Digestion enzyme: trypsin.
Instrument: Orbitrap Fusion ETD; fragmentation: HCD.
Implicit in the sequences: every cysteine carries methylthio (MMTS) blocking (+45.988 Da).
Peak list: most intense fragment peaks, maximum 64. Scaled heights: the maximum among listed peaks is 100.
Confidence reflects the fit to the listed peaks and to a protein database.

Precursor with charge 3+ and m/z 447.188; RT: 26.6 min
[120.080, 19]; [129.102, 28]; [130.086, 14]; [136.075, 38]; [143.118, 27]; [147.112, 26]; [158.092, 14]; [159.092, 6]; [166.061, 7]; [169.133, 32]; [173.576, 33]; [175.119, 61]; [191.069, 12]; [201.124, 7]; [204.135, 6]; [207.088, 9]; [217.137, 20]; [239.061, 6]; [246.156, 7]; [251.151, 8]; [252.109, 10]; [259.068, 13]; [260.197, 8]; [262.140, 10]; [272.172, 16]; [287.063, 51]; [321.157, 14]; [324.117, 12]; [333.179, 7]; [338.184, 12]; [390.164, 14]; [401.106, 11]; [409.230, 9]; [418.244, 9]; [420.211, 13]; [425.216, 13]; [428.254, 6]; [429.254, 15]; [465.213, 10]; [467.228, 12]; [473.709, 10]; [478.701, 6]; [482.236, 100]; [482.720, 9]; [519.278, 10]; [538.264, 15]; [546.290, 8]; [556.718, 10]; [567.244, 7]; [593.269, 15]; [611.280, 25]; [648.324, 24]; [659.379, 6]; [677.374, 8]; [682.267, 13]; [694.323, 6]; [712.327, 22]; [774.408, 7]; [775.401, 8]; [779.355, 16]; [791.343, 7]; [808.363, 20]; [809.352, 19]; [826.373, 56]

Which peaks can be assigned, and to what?
y1 175.119
y2 338.184
y3 425.216
y4 482.236
y5 611.280
y6 712.327
y7 826.373
y9^2 556.718
y1-NH3 158.092
y2-NH3 321.157
y4-NH3 465.213
y5-H2O 593.269
y6-H2O 694.323
y7-H2O 808.363
y7-NH3 809.352
y8-NH3^2 473.709
HN internal 252.109
CH-CO internal 259.068
CH internal 287.063
CHN internal 401.106
Y immonium 136.075

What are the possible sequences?
GGICHNTEGSYR
Confidence: 99%

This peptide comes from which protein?
Fibrillin-1 (Fbn1, Q61554), residues 1128 to 1139.

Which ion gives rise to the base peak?
At m/z 482.236 the ion is y4, which denotes the last 4 residues (GSYR), charge 1+.

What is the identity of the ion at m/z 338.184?
The ion at m/z 338.184 is y2, corresponding to the last 2 residues (YR), charge 1+.